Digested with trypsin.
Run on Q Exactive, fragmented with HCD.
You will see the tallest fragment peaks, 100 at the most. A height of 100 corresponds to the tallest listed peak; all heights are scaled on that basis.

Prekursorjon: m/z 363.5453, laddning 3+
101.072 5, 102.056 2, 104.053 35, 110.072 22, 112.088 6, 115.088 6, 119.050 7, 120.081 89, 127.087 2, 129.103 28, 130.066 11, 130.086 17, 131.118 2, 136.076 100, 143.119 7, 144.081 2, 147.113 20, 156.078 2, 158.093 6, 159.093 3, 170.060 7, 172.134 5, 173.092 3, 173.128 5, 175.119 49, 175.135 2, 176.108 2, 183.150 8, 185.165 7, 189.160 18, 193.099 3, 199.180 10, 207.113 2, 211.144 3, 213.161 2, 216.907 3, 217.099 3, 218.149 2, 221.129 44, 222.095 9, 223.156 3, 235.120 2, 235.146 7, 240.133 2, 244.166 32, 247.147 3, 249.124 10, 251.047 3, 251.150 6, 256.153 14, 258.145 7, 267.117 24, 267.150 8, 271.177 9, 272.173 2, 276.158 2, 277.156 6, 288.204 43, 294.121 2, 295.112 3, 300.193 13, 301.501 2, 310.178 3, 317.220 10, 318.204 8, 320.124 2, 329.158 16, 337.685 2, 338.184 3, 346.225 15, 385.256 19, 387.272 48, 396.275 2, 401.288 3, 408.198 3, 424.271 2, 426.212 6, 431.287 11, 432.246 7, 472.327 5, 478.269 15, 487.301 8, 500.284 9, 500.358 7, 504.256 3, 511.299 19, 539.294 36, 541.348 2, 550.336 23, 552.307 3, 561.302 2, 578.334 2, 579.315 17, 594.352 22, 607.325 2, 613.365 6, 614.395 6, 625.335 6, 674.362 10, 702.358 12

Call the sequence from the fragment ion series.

Neutral precursor mass: 1087.614 Da, from m/z 363.5453 at charge 3+.

With water plus a proton (19.018) as the starting point, the y ladder from the C-terminus reads:
y1 175.119: +156.101 = R
y2 288.204: +113.085 = L/I
y3 387.272: +99.068 = V
y4 550.336: +163.064 = Y
Delta mass, final y ion to intact peptide (MH+): 538.29 = an open gap

From the N-terminus, the b series, with one proton (1.007) as its origin:
b(n) 329.158: +328.151 = an open gap
b(n) 426.212: +97.054 = P
b(n) 539.294: +113.082 = L/I
b(n) 702.358: +163.064 = Y
Subtracting water and the last b ion from MH+: 368.25 = an open gap

From these steps alone: (328.151 Da)PLYVLR. L stands for leucine or isoleucine, which have the same mass.

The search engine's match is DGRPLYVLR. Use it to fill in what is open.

Gap 328.151 -> DGR (328.150)
The whole peptide comes to 1087.614 Da, against 1087.614 measured.

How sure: firm, 99%
Peak annotations: imm Y at 136.076 | y1 at 175.119 | y3 at 387.272 | y2 at 288.204 | b5 at 539.294 | y4 at 550.336 | a5 at 511.299 | b3 at 329.158 | b6 at 702.358 | a6 at 674.362 | y2-17 at 271.177 | y8^2 at 487.301 | b4 at 426.212 | y1-17 at 158.093 | imm R-17 at 112.088 | b4-18 at 408.198 | b3-18^2 at 156.078 | internal-GRPL at 424.271